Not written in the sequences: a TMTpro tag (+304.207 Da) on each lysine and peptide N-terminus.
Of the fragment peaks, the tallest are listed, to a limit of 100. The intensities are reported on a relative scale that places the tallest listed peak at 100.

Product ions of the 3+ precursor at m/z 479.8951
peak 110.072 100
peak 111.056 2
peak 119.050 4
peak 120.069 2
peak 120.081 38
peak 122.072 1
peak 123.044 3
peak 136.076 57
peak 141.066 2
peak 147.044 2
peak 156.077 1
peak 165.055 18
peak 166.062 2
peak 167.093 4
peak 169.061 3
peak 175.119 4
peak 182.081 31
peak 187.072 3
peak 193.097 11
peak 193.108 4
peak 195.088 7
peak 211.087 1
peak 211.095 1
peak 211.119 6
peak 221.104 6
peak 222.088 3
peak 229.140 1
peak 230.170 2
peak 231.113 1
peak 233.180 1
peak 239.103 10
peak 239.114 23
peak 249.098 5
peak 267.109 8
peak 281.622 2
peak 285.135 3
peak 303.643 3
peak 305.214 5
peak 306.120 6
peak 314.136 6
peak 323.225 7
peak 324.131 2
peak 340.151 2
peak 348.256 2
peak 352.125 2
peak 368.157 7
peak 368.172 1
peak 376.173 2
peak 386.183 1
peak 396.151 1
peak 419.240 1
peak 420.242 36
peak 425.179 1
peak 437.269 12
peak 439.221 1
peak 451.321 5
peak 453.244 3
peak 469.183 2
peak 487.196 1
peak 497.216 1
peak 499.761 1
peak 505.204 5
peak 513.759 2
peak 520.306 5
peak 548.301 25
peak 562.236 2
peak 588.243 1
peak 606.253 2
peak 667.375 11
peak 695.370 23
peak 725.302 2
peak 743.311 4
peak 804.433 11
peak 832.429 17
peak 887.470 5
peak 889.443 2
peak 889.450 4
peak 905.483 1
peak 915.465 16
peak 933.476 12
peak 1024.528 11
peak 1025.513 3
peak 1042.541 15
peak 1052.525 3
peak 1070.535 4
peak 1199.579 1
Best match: DQFHTHEGY, probability 99%
PTMs: only the fixed ones; Elemental formula: C58[13C]7H89N15[15N]2O20; Theoretical neutral mass: 1436.6645 Da; Intensity explained: 77%; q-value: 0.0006; From protein: Dystrophin (DMD, P11532); Protein's organism: Homo sapiens; Neutral mass: 1436.663 Da; Peptide ends: one end was not made by the enzyme; Order not shown by the fragments: none
Interpreted peaks: 110.07 imm H, 120.08 imm F, 136.08 imm Y, 169.06 internal-EG-18, 182.08 y1, 187.07 internal-EG, 211.12 internal-HT-28, 221.10 internal-HT-18, 239.10 y2, 239.11 internal-HT, 249.10 internal-HE-18, 267.11 internal-HE, 285.14 internal-FH, 305.21 intact tag, 306.12 internal-HEG-18, 324.13 internal-HEG, 340.15 y8^3, 368.16 internal-THE, 368.17 internal-FHT-18, 376.17 internal-HTH, 386.18 internal-FHT, 420.24 b1, 425.18 internal-THEG, 487.20 y4-18, 505.20 y4, 520.31 a2, 548.30 b2, 588.24 y5-18, 606.25 y5, 667.38 a3, 695.37 b3, 725.30 y6-18, 743.31 y6, 804.43 a4, 832.43 b4, 905.48 a5, 915.47 b5-18, 933.48 b5, 1042.54 a6, 1052.53 b6-18, 1070.54 b6, 1199.58 b7

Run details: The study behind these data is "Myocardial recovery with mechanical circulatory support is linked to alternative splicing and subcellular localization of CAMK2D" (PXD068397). Organism(s): Homo sapiens. Protease for the digest: trypsin. The instrument in this experiment was Q Exactive HF-X. Charge deconvolution was applied to those fragments whose charge was readable.